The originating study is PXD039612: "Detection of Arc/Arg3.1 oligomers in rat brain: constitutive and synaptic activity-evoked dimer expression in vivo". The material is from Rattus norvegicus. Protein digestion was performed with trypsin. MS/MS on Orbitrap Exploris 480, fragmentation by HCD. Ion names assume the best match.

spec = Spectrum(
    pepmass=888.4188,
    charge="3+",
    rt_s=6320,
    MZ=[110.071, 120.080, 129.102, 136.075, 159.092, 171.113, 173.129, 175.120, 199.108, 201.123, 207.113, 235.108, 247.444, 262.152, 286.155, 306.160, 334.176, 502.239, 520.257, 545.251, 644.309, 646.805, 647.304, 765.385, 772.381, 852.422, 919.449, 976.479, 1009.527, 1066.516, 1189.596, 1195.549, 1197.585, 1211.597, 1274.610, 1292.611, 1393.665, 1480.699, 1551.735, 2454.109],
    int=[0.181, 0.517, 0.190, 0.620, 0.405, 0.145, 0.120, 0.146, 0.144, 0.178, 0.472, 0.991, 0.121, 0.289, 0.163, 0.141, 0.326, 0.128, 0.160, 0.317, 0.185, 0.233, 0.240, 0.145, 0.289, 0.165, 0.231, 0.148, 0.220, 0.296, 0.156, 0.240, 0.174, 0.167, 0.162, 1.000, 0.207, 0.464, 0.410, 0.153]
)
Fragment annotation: {"545.251": "y4", "644.309": "y5 +V", "772.381": "y6 +Q", "919.449": "y7 +F", "1066.516": "y8 +F", "1195.549": "y9 +E", "1292.611": "y10 +P", "646.805": "y10^2", "1393.665": "y11 +T", "1480.699": "y12 +S", "1551.735": "y13 +A", "235.108": "b2 +YA", "334.176": "b3 +V", "520.257": "b4 +W", "129.102": "y1-H2O", "1274.610": "y10-H2O", "502.239": "b4-H2O", "207.113": "a2", "171.113": "internal-AV", "199.108": "internal-TP", "286.155": "internal-VW", "110.071": "imm. H", "120.080": "imm. F", "136.075": "imm. Y", "159.092": "imm. W", "647.304": "y10^2 isotope"}
Proposed peptide: YAVWFGGSMLASTPEFFQVC(cam)HTK
Confidence: 99%
Calculated mass: 2662.2349 Da | Precursor mass error: -0.1 ppm | Precursor neutral mass: 2662.235 Da